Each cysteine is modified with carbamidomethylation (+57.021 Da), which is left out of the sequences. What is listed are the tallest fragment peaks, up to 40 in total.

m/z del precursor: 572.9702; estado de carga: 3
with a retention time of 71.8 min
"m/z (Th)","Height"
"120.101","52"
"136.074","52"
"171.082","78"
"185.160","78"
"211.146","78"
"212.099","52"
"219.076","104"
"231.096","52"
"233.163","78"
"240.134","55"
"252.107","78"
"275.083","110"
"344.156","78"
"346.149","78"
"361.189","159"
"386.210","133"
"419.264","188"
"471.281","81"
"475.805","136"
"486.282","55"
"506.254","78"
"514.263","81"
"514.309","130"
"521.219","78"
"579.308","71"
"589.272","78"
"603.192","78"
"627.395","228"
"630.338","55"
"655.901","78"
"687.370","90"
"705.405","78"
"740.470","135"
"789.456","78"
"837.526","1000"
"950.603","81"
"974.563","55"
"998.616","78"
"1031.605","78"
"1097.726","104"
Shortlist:
#1 DMCNVFLPIIKPGGR	very strong
Chemical formula: C76H125N21O20S2; Theoretical neutral mass: 1715.8851 Da; Share of listed intensity explained: 52%; Bonds covered: 7 of 14; Observed mass: 1715.889 Da; Order not fixed by the main ion series: D1-C3, N4-F6, P12-R15
Fragment matches:
386.210	y4
514.309	y5
627.395	y6
740.470	y7
837.526	y8
419.264	y8^2
950.603	y9
475.805	y9^2
655.901	y12^2
603.192	b5-NH3
219.076	a2
212.099	internal-PGG

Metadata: The sample was sourced from Cyprinus carpio. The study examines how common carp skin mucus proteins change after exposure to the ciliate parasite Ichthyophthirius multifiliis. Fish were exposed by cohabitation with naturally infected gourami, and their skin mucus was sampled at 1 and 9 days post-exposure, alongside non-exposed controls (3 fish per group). Sample details: material: skin mucus; treatment: non-exposed control; group: non-exposed control. The enzyme used for digestion was trypsin. Acquisition was done on TripleTOF 5600.